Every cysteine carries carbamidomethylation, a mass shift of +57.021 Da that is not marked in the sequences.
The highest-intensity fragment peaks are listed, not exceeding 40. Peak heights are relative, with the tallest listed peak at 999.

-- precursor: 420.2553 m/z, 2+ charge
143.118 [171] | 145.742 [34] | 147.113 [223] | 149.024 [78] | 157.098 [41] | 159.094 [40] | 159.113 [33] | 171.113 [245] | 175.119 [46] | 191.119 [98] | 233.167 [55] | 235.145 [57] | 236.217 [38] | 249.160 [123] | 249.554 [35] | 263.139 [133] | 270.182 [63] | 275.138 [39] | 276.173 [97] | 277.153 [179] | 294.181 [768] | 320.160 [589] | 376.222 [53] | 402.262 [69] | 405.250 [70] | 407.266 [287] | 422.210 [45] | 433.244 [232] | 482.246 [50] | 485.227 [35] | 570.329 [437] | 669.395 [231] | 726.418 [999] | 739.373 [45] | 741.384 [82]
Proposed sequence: LGVYIFK
Est. probability: 99%
Modifications: none | Chemical formula: C43H66N8O9 | Backbone bonds with an ion: 6 of 6 | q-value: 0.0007 | Protein: Multimerin-1 (Mmrn1, B2RPV6) | Neutral mass: 838.496 Da | Specificity: one end was not made by the enzyme
Identified fragments: 726.418 [y6] | 294.181 [y2] | 320.160 [int GVY] | 570.329 [y4] | 407.266 [y3] | 171.113 [b2] | 433.244 [b4] | 669.395 [y5] | 147.113 [y1] | 277.153 [y2-17] | 143.118 [a2] | 263.139 [int VY] | 276.173 [y2-18] | 405.250 [a4] | 270.182 [b3] | 235.145 [int VY-28] | 376.222 [int VYI] | 157.098 [int GV]

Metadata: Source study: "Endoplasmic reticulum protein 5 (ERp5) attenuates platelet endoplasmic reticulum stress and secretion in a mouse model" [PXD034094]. The sample under study is from Mus musculus. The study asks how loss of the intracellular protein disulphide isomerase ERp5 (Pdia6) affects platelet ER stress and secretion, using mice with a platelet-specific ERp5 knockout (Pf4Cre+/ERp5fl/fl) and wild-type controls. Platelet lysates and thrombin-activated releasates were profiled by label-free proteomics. Sample details: genotype: wild type; material: platelet releasate; treatment: thrombin 0.5 U/ml; time: 5 min; sex: male. Peptides were produced with trypsin as the protease. Spectra from Q Exactive HF, fragmentation method HCD.